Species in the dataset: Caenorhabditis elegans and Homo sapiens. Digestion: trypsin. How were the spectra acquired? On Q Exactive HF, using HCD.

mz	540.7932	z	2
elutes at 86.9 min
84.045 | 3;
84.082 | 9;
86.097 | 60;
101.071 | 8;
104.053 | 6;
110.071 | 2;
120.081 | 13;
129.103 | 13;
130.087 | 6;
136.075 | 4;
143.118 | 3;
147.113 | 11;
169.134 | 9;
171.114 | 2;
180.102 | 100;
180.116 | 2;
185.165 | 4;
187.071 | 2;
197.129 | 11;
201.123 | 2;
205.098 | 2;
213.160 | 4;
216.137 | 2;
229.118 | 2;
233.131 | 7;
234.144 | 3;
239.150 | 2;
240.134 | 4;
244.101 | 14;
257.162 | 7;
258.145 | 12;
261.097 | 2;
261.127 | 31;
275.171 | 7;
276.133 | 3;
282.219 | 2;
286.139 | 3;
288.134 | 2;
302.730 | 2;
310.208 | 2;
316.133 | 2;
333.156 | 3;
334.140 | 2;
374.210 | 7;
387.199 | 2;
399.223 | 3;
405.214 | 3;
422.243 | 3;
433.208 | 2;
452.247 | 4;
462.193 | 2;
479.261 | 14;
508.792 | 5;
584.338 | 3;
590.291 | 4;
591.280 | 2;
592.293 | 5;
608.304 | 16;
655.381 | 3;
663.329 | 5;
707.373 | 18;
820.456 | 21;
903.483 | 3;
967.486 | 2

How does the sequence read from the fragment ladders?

Precursor record: m/z 540.7932 | charge 2+ | neutral mass 1079.572 Da.

The y-ion series, read from the C-terminus, with a start of 19.018 (water plus a proton):
y1 147.113: +128.095 = K
y2 275.171: +128.058 = Q
y3 422.243: +147.072 = F
y4 479.261: +57.018 = G
y5 608.304: +129.043 = E
y6 707.373: +99.069 = V
y7 820.456: +113.083 = L/I
y8 967.486: +147.030 = M(+15.99)
Between the last y ion and the whole peptide (MH+): 113.09 = L/I

b ions, from the N-terminus, starting at a proton (1.007):
b2 261.127: +260.120 = maybe L/I + M(+15.99), or P + Y; order not shown
b3 374.210: +113.083 = L/I

LM[+15.9949]IVEGFQK matches; calculated mass 1079.569 Da. Note that the steps do not separate L from I.

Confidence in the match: firm, 99%
Peaks accounted for:
m/z 86.10: imm. L/I
m/z 261.13: b2
m/z 820.46: y7
m/z 707.37: y6
m/z 608.30: y5
m/z 479.26: y4
m/z 129.10: y1-H2O
m/z 120.08: imm. F
m/z 258.15: y2-NH3
m/z 197.13: b2-CH4SO
m/z 147.11: y1
m/z 84.08: imm. K-NH3
m/z 101.07: imm. Q
m/z 374.21: b3
m/z 233.13: a2
m/z 257.16: y2-H2O
m/z 275.17: y2
m/z 130.09: y1-NH3
m/z 104.05: imm. M
m/z 508.79: precursor-CH4SO++
m/z 185.17: int IV-CO
m/z 590.29: y5-H2O
m/z 240.13: y4++
m/z 213.16: int IV
m/z 399.22: int IVEG
m/z 84.05: imm. E-H2O
m/z 405.21: y3-NH3
m/z 276.13: int FQ
m/z 422.24: y3
m/z 333.16: int GFQ
m/z 286.14: int VEG
m/z 229.12: int VE
m/z 334.14: int EGF
m/z 967.49: y8
m/z 187.07: int EG
m/z 205.10: int GF
m/z 201.12: int VE-CO
m/z 433.21: int VEGF
m/z 591.28: y5-NH3